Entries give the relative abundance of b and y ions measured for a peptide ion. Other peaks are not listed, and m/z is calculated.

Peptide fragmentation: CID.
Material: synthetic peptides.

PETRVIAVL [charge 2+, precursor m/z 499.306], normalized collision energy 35
-----
	mz: 227.103 | height: 3 | annotation: b2
	mz: 231.170 | height: 8 | annotation: y2
	mz: 292.164 | height: 1 | annotation: b5++
	mz: 302.207 | height: 3 | annotation: y3
	mz: 348.706 | height: 18 | annotation: b6++
	mz: 384.224 | height: 52 | annotation: b7++
	mz: 433.758 | height: 100 | annotation: b8++
	mz: 484.251 | height: 4 | annotation: b4
	mz: 583.320 | height: 5 | annotation: b5
	mz: 696.404 | height: 17 | annotation: b6
	mz: 767.441 | height: 41 | annotation: b7
	mz: 771.509 | height: 7 | annotation: y7
	mz: 866.509 | height: 23 | annotation: b8
	mz: 900.551 | height: 1 | annotation: y8
-----

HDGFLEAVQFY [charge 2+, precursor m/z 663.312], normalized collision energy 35
-----
	mz: 329.150 | height: 23 | annotation: y2
	mz: 385.677 | height: 2 | annotation: b7++
	mz: 457.183 | height: 21 | annotation: b4
	mz: 499.241 | height: 5 | annotation: b9++
	mz: 556.277 | height: 8 | annotation: y4
	mz: 570.267 | height: 7 | annotation: b5
	mz: 572.775 | height: 100 | annotation: b10++
	mz: 627.314 | height: 14 | annotation: y5
	mz: 699.310 | height: 12 | annotation: b6
	mz: 756.356 | height: 4 | annotation: y6
	mz: 770.347 | height: 12 | annotation: b7
	mz: 869.440 | height: 46 | annotation: y7
	mz: 997.474 | height: 48 | annotation: b9
	mz: 1144.542 | height: 9 | annotation: b10
-----

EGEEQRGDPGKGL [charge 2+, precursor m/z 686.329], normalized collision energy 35
-----
	mz: 317.218 | height: 3 | annotation: y3
	mz: 322.174 | height: 1 | annotation: y7++
	mz: 471.293 | height: 72 | annotation: y5
	mz: 528.775 | height: 1 | annotation: y10++
	mz: 592.271 | height: 4 | annotation: b11++
	mz: 620.781 | height: 4 | annotation: b12++
	mz: 621.807 | height: 5 | annotation: y12++
	mz: 901.365 | height: 100 | annotation: b8
	mz: 1055.439 | height: 3 | annotation: b10
	mz: 1056.543 | height: 1 | annotation: y10
-----

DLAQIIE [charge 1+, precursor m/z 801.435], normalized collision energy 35
-----
	mz: 229.118 | height: 1 | annotation: b2
	mz: 300.155 | height: 7 | annotation: b3
	mz: 374.229 | height: 2 | annotation: y3
	mz: 428.214 | height: 19 | annotation: b4
	mz: 502.287 | height: 6 | annotation: y4
	mz: 541.298 | height: 94 | annotation: b5
	mz: 573.324 | height: 5 | annotation: y5
	mz: 654.382 | height: 100 | annotation: b6
-----

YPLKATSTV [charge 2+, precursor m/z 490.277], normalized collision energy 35
-----
	mz: 219.134 | height: 7 | annotation: y2
	mz: 261.123 | height: 14 | annotation: b2
	mz: 306.166 | height: 3 | annotation: y3
	mz: 360.219 | height: 2 | annotation: y7++
	mz: 374.207 | height: 6 | annotation: b3
	mz: 381.213 | height: 1 | annotation: b7++
	mz: 407.214 | height: 1 | annotation: y4
	mz: 408.745 | height: 100 | annotation: y8++
	mz: 431.737 | height: 13 | annotation: b8++
	mz: 478.251 | height: 3 | annotation: y5
	mz: 502.302 | height: 4 | annotation: b4
	mz: 573.340 | height: 3 | annotation: b5
	mz: 606.346 | height: 14 | annotation: y6
	mz: 674.387 | height: 9 | annotation: b6
	mz: 719.430 | height: 42 | annotation: y7
	mz: 761.419 | height: 8 | annotation: b7
	mz: 816.483 | height: 16 | annotation: y8
	mz: 862.467 | height: 22 | annotation: b8
-----

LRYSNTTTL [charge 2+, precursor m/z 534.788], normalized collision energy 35
-----
	mz: 233.150 | height: 50 | annotation: y2
	mz: 270.192 | height: 12 | annotation: b2
	mz: 334.197 | height: 9 | annotation: y3
	mz: 418.717 | height: 5 | annotation: b7++
	mz: 433.256 | height: 5 | annotation: b3
	mz: 435.245 | height: 10 | annotation: y4
	mz: 469.241 | height: 59 | annotation: b8++
	mz: 478.246 | height: 1 | annotation: y8++
	mz: 520.288 | height: 5 | annotation: b4
	mz: 549.288 | height: 2 | annotation: y5
	mz: 634.331 | height: 20 | annotation: b5
	mz: 735.378 | height: 27 | annotation: b6
	mz: 799.383 | height: 18 | annotation: y7
	mz: 836.426 | height: 100 | annotation: b7
	mz: 937.474 | height: 33 | annotation: b8
-----

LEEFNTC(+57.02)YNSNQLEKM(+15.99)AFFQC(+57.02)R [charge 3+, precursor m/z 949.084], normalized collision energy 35
-----
	mz: 335.150 | height: 2 | annotation: y2
	mz: 372.177 | height: 8 | annotation: b3
	mz: 463.208 | height: 4 | annotation: y3
	mz: 488.212 | height: 3 | annotation: y7++
	mz: 519.245 | height: 6 | annotation: b4
	mz: 552.260 | height: 10 | annotation: y8++
	mz: 610.277 | height: 13 | annotation: y4
	mz: 616.781 | height: 7 | annotation: y9++
	mz: 633.288 | height: 9 | annotation: b5
	mz: 673.323 | height: 7 | annotation: y10++
	mz: 734.336 | height: 7 | annotation: b6
	mz: 737.352 | height: 6 | annotation: y11++
	mz: 757.345 | height: 14 | annotation: y5
	mz: 794.374 | height: 13 | annotation: y12++
	mz: 828.382 | height: 16 | annotation: y6
	mz: 837.890 | height: 23 | annotation: y13++
	mz: 894.366 | height: 45 | annotation: b7
	mz: 935.917 | height: 2 | annotation: b15++
	mz: 975.418 | height: 7 | annotation: y7
	mz: 976.443 | height: 52 | annotation: y15++
	mz: 1009.435 | height: 6 | annotation: b16++
	mz: 1044.954 | height: 8 | annotation: b17++
	mz: 1056.458 | height: 83 | annotation: y16++
	mz: 1057.430 | height: 7 | annotation: b8
	mz: 1103.512 | height: 3 | annotation: y8
	mz: 1106.982 | height: 88 | annotation: y17++
	mz: 1118.488 | height: 6 | annotation: b18++
	mz: 1164.004 | height: 100 | annotation: y18++
	mz: 1171.472 | height: 3 | annotation: b9
	mz: 1192.022 | height: 5 | annotation: b19++
	mz: 1232.555 | height: 5 | annotation: y9
	mz: 1237.538 | height: 74 | annotation: y19++
	mz: 1256.051 | height: 2 | annotation: b20++
	mz: 1258.505 | height: 2 | annotation: b10
	mz: 1302.059 | height: 78 | annotation: y20++
	mz: 1336.067 | height: 3 | annotation: b21++
	mz: 1345.639 | height: 1 | annotation: y10
	mz: 1366.581 | height: 5 | annotation: y21++
	mz: 1372.547 | height: 5 | annotation: b11
	mz: 1500.606 | height: 1 | annotation: b12
	mz: 1587.741 | height: 1 | annotation: y12
	mz: 1613.690 | height: 2 | annotation: b13
-----

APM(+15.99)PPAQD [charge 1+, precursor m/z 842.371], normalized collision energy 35
-----
	mz: 413.185 | height: 4 | annotation: b4
	mz: 430.193 | height: 7 | annotation: y4
	mz: 510.238 | height: 2 | annotation: b5
	mz: 527.246 | height: 100 | annotation: y5
	mz: 581.275 | height: 4 | annotation: b6
	mz: 674.281 | height: 21 | annotation: y6
	mz: 709.334 | height: 17 | annotation: b7
	mz: 771.334 | height: 2 | annotation: y7
-----

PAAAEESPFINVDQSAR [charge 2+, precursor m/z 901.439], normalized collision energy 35
-----
	mz: 311.171 | height: 4 | annotation: b4
	mz: 333.188 | height: 3 | annotation: y3
	mz: 440.214 | height: 10 | annotation: b5
	mz: 461.247 | height: 16 | annotation: y4
	mz: 569.257 | height: 15 | annotation: b6
	mz: 576.274 | height: 18 | annotation: y5
	mz: 617.315 | height: 1 | annotation: y11++
	mz: 656.289 | height: 29 | annotation: b7
	mz: 675.342 | height: 9 | annotation: y6
	mz: 746.357 | height: 2 | annotation: y13++
	mz: 753.341 | height: 3 | annotation: b8
	mz: 781.876 | height: 1 | annotation: y14++
	mz: 789.385 | height: 47 | annotation: y7
	mz: 817.394 | height: 4 | annotation: y15++
	mz: 852.913 | height: 3 | annotation: y16++
	mz: 1013.494 | height: 21 | annotation: b10
	mz: 1049.537 | height: 5 | annotation: y9
	mz: 1127.537 | height: 4 | annotation: b11
	mz: 1146.590 | height: 100 | annotation: y10
	mz: 1226.605 | height: 9 | annotation: b12
	mz: 1233.622 | height: 50 | annotation: y11
	mz: 1341.632 | height: 11 | annotation: b13
	mz: 1362.665 | height: 24 | annotation: y12
	mz: 1469.691 | height: 2 | annotation: b14
	mz: 1491.707 | height: 11 | annotation: y13
	mz: 1556.723 | height: 1 | annotation: b15
	mz: 1562.745 | height: 5 | annotation: y14
	mz: 1627.760 | height: 3 | annotation: b16
	mz: 1633.782 | height: 3 | annotation: y15
-----

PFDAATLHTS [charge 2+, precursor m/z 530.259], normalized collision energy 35
-----
	mz: 207.098 | height: 5 | annotation: y2
	mz: 245.128 | height: 29 | annotation: b2
	mz: 344.156 | height: 15 | annotation: y3
	mz: 360.155 | height: 38 | annotation: b3
	mz: 427.214 | height: 43 | annotation: b8++
	mz: 431.193 | height: 24 | annotation: b4
	mz: 457.241 | height: 10 | annotation: y4
	mz: 477.738 | height: 90 | annotation: b9++
	mz: 481.733 | height: 2 | annotation: y9++
	mz: 502.230 | height: 28 | annotation: b5
	mz: 558.288 | height: 24 | annotation: y5
	mz: 603.277 | height: 7 | annotation: b6
	mz: 629.325 | height: 28 | annotation: y6
	mz: 700.362 | height: 27 | annotation: y7
	mz: 716.361 | height: 8 | annotation: b7
	mz: 815.389 | height: 100 | annotation: y8
	mz: 853.420 | height: 17 | annotation: b8
	mz: 954.468 | height: 3 | annotation: b9
	mz: 962.458 | height: 20 | annotation: y9
-----

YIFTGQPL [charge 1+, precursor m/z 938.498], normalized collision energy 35
-----
	mz: 357.213 | height: 1 | annotation: y3
	mz: 424.223 | height: 5 | annotation: b3
	mz: 515.282 | height: 3 | annotation: y5
	mz: 525.271 | height: 5 | annotation: b4
	mz: 582.292 | height: 4 | annotation: b5
	mz: 662.351 | height: 13 | annotation: y6
	mz: 710.351 | height: 100 | annotation: b6
	mz: 807.404 | height: 5 | annotation: b7
-----